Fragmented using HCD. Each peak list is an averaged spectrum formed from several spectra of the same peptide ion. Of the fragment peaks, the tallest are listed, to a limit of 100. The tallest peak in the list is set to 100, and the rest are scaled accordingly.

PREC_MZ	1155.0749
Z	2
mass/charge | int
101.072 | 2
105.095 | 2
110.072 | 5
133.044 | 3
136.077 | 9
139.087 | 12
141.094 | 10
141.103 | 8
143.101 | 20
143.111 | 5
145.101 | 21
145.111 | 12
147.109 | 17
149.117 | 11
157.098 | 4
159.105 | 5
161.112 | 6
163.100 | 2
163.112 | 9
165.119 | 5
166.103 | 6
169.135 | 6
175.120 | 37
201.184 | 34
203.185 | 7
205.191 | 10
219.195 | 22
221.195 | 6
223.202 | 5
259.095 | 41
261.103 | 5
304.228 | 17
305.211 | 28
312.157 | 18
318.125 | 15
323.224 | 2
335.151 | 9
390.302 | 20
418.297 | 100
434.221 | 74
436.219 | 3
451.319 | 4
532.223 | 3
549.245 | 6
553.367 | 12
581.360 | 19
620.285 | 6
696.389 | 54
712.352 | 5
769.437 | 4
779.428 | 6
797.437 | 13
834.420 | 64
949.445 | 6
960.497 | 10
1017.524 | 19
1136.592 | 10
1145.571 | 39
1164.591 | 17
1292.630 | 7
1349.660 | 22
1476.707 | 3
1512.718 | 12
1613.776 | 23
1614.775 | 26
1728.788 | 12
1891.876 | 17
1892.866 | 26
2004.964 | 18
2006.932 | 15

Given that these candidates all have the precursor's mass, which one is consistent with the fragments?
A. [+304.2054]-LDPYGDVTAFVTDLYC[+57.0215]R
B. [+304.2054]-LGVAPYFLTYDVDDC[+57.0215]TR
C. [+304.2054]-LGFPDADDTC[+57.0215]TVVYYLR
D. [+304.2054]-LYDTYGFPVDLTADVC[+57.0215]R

Choice D ([+304.2054]-LYDTYGFPVDLTADVC[+57.0215]R). Tally of matched b and y ions: 4 for A, 3 for B, 3 for C and 21 for D.

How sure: near certain
Peak identities: 133.04: imm(C(cam)), 136.08: imm(Y), 175.12: y1+, 305.21: intact tag, 312.16: internal PVD, 318.13: y2-NH3+, 335.15: y2+, 390.30: a1+, 418.30: b1+, 434.22: y3+, 532.22: y4-NH3+, 549.25: y4+, 553.37: a2+, 581.36: b2+, 620.29: y5+, 696.39: b3+, 769.44: a4+, 779.43: b4-H2O+, 797.44: b4+, 834.42: y7+, 949.45: y8+, 960.50: b5+, 1017.52: b6+, 1136.59: a7+, 1145.57: y10+, 1164.59: b7+, 1292.63: y11+, 1349.66: y12+, 1512.72: y13+, 1613.78: y14+, 1614.78: y14+ iso1, 1728.79: y15+, 1891.88: y16+, 1892.87: y16+ iso1